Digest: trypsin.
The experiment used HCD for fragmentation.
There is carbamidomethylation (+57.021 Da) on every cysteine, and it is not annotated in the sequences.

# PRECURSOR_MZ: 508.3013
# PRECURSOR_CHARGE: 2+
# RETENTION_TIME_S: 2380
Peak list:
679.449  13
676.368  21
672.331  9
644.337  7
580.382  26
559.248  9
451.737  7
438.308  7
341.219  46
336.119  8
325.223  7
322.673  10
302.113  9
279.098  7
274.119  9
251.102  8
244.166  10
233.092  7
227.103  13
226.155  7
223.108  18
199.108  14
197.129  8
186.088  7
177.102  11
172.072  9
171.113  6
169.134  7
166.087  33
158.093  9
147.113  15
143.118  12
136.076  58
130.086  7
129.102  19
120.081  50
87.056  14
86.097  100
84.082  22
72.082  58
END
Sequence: KPVIAAVNGF [99%]
Modifications: none | Chemical formula: C48H78N12O12 | Neutral mass: 1014.588 Da | Peptide ends: one end was not made by the enzyme
Annotated peaks: 166.087 y1; 223.108 y2; 226.155 b2; 325.223 b3; 438.308 b4; 580.382 b6; 679.449 b7; 143.118 int. AV-CO; 169.134 int. PV-CO; 171.113 int. AV; 172.072 int. NG; 197.129 int. PV; 72.082 immonium V; 84.082 immonium K-NH3; 86.097 immonium L/I; 87.056 immonium N; 120.081 immonium F